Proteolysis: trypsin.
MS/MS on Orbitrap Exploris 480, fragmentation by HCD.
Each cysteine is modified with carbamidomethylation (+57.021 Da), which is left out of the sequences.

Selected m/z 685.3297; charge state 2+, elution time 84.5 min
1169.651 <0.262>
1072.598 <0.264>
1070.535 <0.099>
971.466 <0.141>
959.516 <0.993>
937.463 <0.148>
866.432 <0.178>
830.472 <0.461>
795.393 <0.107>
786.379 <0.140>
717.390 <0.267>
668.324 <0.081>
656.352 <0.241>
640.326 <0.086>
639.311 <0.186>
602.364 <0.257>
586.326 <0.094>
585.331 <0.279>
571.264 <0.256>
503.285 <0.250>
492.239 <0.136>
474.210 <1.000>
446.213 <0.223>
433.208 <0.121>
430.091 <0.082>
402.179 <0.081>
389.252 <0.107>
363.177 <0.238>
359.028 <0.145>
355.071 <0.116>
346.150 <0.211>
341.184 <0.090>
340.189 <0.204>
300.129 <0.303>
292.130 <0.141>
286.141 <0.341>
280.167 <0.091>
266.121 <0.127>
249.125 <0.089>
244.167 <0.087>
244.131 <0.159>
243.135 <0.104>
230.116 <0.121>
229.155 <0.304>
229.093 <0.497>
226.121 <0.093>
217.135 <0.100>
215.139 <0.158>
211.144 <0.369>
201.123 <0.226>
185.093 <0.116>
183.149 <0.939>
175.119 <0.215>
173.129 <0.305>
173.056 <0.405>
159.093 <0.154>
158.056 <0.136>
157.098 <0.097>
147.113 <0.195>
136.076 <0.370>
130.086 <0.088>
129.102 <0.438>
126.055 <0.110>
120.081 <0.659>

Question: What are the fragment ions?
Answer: 147.113: y1, 492.239: y6, 639.311: y7, 786.379: y8, 971.466: y10, 1070.535: y11, 158.056: b1, 229.093: b2, 300.129: b3, 129.102: y1-18, 130.086: y1-17, 120.081: immonium F

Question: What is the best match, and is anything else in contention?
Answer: (carb)-NAAVNAFFSGGSGK, probability 90%

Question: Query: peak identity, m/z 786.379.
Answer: Assignment for m/z 786.379: y8, i.e. the last 8 residues (FFSGGSGK), charge 1+.